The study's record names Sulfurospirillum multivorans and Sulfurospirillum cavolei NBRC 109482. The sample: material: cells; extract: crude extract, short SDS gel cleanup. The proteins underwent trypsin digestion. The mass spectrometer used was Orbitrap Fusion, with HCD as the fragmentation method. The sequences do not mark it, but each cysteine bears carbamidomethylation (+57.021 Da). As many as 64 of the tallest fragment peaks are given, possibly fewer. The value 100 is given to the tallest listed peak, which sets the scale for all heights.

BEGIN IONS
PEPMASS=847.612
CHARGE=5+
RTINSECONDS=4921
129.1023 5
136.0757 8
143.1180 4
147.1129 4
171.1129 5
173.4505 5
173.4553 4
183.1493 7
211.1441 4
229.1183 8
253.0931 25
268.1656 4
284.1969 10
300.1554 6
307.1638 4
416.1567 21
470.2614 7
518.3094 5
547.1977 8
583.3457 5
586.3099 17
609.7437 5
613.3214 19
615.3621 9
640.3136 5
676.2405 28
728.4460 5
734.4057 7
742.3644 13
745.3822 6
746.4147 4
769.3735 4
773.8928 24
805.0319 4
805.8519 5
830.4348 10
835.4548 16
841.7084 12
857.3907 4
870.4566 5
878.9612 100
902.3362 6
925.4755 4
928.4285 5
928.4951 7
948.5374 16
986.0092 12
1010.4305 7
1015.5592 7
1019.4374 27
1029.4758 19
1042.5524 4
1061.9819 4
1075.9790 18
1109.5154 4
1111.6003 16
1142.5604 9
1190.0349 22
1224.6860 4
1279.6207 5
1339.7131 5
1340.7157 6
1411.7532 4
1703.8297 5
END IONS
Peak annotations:
| m/z | ion |
|---|---|
| 613.3214 | y5 |
| 307.1638 | y5 2+ |
| 742.3644 | y6 |
| 857.3907 | y7 |
| 928.4285 | y8 |
| 1029.4758 | y9 |
| 1142.5604 | y10 |
| 1279.6207 | y11 |
| 640.3136 | y11 2+ |
| 745.3822 | y13 2+ |
| 773.8928 | y14 2+ |
| 830.4348 | y15 2+ |
| 878.9612 | y16 2+ |
| 586.3099 | y16 3+ |
| 928.4951 | y17 2+ |
| 986.0092 | y18 2+ |
| 1042.5524 | y19 2+ |
| 253.0931 | b2 |
| 416.1567 | b3 |
| 547.1977 | b4 |
| 676.2405 | b5 |
| 902.3362 | b7 |
| 805.8519 | b12 2+ |
| 1019.4374 | b17 2+ |
| 1075.9790 | b18 2+ |
| 1190.0349 | b20 2+ |
| 1010.4305 | b17-H2O 2+ |
| 143.1180 | GI-CO internal |
| 171.1129 | GI internal |
| 183.1493 | PL-CO internal |
| 211.1441 | PL internal |
| 229.1183 | ID internal |
| 268.1656 | PLG internal |
| 284.1969 | GII internal |
| 615.3621 | PLGPLH internal |
| 136.0757 | imm Y |
Peptide: DHYMEPEYEFLRPEGSGIIDVPLGPLHITADEPGHFR - very strong
PTMs: none
Calculated mass: 4233.0266 Da
Explained intensity: 73%
Bond coverage: 21 of 36
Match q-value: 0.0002
Taxon: Sulfurospirillum multivorans
Measured neutral mass: 4233.024 Da